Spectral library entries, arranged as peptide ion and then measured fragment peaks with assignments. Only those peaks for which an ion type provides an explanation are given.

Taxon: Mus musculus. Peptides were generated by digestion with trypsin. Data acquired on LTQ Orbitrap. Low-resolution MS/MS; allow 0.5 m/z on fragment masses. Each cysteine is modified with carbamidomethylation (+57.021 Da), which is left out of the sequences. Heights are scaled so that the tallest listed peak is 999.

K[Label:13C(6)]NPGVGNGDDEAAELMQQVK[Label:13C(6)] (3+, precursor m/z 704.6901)
(508.21 99) [y4]
(580.65 36) [b12(2+)]
(616.29 33) [b13(2+)]
(639.26 205) [y5]
(680.53 180) [b14(2+)]
(728.56 107) [b15-H2O(2+)]
(737.34 196) [b15(2+)]
(752.35 72) [y6]
(802.82 143) [b16(2+)]
(866.72 122) [b17(2+)]
(881.31 82) [y7]
(930.93 131) [b18(2+)]
(952.38 30) [y8]
(971.32 114) [b19-H2O(2+)]
(980.41 999) [b19(2+)]
(1089.29 51) [b11]
(1160.36 24) [b12]
Confidence in the match: 99%

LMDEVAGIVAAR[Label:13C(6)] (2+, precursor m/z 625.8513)
(245.03 161) [b2]
(323.27 386) [y3]
(422.35 531) [y4]
(471.10 179) [b4-H2O]
(588.40 303) [b5]
(592.35 864) [y6]
(616.53 999) [p-H2O(2+)]
(663.48 856) [y7]
(745.52 283) [y8-NH3]
(762.36 335) [y8]
(829.37 190) [b8]
(999.35 238) [b10]
(1006.52 442) [y10]
Confidence in the match: 99%

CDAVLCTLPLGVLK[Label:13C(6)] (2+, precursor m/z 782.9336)
(347.20 314) [y3-H2O]
(418.17 169) [a4]
(446.09 320) [b4]
(559.06 167) [b5]
(632.29 788) [y6]
(633.42 126) [y6+i]
(719.21 195) [b6]
(745.48 180) [y7]
(915.25 156) [b8-H2O]
(933.25 241) [b8]
(1006.54 818) [y9]
(1119.59 999) [y10]
(1218.67 115) [y11]
Confidence in the match: 99%

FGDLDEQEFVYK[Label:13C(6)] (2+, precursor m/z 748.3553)
(316.26 333) [y2]
(320.30 157) [b3]
(405.21 140) [a4]
(548.26 246) [b5]
(562.43 288) [y4]
(677.21 124) [b6]
(691.41 236) [y5]
(738.86 534) [p-H2O(2+)]
(819.49 365) [y6]
(948.51 675) [y7]
(1063.43 999) [b9-H2O or y8]
(1081.33 131) [b9]
(1176.61 171) [y9]
(1180.56 418) [b10]
(1343.64 136) [b11]
Confidence in the match: 99%